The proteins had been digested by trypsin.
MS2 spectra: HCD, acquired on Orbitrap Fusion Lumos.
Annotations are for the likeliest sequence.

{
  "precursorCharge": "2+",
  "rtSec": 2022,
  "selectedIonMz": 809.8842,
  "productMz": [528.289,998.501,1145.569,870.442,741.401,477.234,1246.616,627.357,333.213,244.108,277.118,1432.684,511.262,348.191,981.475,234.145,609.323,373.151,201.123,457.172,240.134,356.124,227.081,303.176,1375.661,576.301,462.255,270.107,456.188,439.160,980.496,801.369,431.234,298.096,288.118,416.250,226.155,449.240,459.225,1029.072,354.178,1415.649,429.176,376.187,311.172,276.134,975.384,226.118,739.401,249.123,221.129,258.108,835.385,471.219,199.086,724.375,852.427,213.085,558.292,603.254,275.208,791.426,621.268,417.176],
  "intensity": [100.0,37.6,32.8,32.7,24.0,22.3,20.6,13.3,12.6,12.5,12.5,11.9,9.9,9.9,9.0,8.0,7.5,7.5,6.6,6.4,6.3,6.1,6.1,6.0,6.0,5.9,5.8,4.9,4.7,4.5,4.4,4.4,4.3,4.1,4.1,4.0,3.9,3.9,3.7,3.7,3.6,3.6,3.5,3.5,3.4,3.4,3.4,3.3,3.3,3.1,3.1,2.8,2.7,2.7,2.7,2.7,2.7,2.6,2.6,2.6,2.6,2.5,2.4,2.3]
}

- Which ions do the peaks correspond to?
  [(303.176, "y2 +QR"), (431.234, "y3 +Q"), (528.289, "y4 +P"), (627.357, "y5 +V"), (741.401, "y6 +N"), (870.442, "y7 +E"), (998.501, "y8 +Q"), (1145.569, "y9 +F"), (1246.616, "y10 +T"), (1375.661, "y11 +E"), (1432.684, "y12 +G"), (244.108, "b2 +WG"), (373.151, "b3 +E"), (621.268, "b5 +TF"), (511.262, "y4-NH3"), (724.375, "y6-NH3"), (852.427, "y7-H2O"), (980.496, "y8-H2O"), (981.475, "y8-NH3"), (1415.649, "y12-NH3"), (456.188, "b4-H2O"), (603.254, "b5-H2O"), (975.384, "b8-NH3"), (801.369, "parent-NH3(2+)"), (221.129, "internal TF-CO"), (226.118, "internal PQ"), (249.123, "internal TF"), (258.108, "internal QE"), (270.107, "internal GET-H2O"), (276.134, "internal FQ"), (288.118, "internal GET"), (311.172, "internal NVP"), (354.178, "internal PQQ"), (471.219, "internal QENV")]

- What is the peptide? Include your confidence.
  WGETFQENVPQQR (confidence 0.99)